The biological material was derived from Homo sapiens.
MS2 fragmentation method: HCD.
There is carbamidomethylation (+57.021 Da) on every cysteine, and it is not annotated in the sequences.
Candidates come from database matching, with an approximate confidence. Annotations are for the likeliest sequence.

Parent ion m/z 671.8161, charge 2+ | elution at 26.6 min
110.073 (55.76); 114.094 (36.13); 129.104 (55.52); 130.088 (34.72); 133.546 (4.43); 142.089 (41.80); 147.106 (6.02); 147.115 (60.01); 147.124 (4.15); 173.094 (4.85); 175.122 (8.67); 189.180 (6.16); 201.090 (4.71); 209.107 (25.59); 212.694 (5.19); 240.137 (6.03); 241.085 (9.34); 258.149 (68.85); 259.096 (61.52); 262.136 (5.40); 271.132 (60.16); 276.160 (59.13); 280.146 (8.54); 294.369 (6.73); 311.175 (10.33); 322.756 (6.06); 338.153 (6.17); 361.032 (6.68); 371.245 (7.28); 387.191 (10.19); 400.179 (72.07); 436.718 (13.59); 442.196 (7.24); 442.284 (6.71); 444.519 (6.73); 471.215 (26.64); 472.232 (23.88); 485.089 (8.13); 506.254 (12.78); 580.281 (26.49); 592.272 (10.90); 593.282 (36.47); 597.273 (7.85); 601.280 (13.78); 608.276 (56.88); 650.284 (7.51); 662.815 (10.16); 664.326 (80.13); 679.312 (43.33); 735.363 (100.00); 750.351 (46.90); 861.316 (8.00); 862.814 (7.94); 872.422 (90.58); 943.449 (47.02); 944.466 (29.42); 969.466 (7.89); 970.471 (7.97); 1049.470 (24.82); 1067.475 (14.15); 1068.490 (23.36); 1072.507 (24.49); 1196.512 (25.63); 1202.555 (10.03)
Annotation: 735.363: y7, 872.422: y8, 664.326: y6, 400.179: b3, 258.149: y2-H2O, 259.096: int(EE), 271.132: b2, 147.115: y1, 276.160: y2, 608.276: b5, 110.073: immonium H, 129.104: y1-H2O, 943.449: y9, 750.351: b7, 679.312: b6, 142.089: b1, 593.282: y5, 114.094: a1, 130.088: y1-NH3, 471.215: b4, 580.281: a5, 1196.512: b11, 209.107: int(AH), 1049.470: b10-H2O, 1072.507: y10, 472.232: y9++, 1067.475: b10, 601.280: y11++, 436.718: y8++, 506.254: y4, 592.272: y11-H2O++, 387.191: y3-H2O, 662.815: parent-H2O++, 241.085: int(EE-H2O), 280.146: int(AHA), 338.153: int(EAH), 173.094: int(EA-CO), 201.090: int(EA)
Putative peptide: [Acetyl]-VEEAHAASTEEK, 0.99
Modified residues: acetylation on the N-terminus; Intensity explained: 86%; Bonds covered: 10 of 11; Protein match: m7GpppX diphosphatase (DCPS, Q96C86); Location: 17-28; Taxon: Homo sapiens; Measured neutral mass: 1341.618 Da